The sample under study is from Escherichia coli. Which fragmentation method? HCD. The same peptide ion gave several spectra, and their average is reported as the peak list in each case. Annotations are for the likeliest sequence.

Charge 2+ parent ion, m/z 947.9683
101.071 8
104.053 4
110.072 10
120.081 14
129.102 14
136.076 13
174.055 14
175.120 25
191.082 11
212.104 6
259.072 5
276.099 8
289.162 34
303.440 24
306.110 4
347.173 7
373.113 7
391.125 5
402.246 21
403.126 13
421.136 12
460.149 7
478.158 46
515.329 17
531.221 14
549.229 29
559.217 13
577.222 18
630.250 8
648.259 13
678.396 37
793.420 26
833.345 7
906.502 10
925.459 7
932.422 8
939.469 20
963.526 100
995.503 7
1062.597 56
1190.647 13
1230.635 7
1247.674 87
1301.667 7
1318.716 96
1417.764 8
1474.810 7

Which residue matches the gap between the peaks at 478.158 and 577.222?
A residue mass of 99.068, that of valine (V), matches the observed gap of 99.064.

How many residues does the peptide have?
It has 17 residues.

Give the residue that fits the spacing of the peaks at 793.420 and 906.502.
The difference is 113.082, which corresponds to leucine or isoleucine (L/I), residue mass 113.084.

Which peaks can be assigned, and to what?
175.120	y1 +R
289.162	y2 +N
402.246	y3 +I
515.329	y4 +L
678.396	y5 +Y
793.420	y6 +D
906.502	y7 +L
963.526	y8 +G
1062.597	y9 +V
1190.647	y10 +Q
1247.674	y11 +G
1318.716	y12 +A
1417.764	y13 +V
1474.810	y14 +G
421.136	b3 +DSW(diox)
478.158	b4 +G
577.222	b5 +V
648.259	b6 +A
833.345	b8 +GQ
932.422	b9 +V
1230.635	y11-NH3
1301.667	y12-NH3
403.126	b3-H2O
460.149	b4-H2O
559.217	b5-H2O
630.250	b6-H2O
549.229	a5
939.469	p-NH3²⁺
276.099	internal-W(diox)G
306.110	internal-SW(diox)
101.071	imm. Q
136.076	imm. Y

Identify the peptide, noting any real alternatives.
DSW(diox)GVAGQVGLDYLINR, probability 99%

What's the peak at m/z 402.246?
m/z: 402.246 | Ion: y3 | Description: the last 3 residues (INR), charge 1+

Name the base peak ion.
m/z: 963.526 | Ion: y8 | Description: the last 8 residues (GLDYLINR), charge 1+

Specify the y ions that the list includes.
y1, y2, y3, y4, y5, y6, y7, y8, y9, y10, y11, y12, y13 and y14.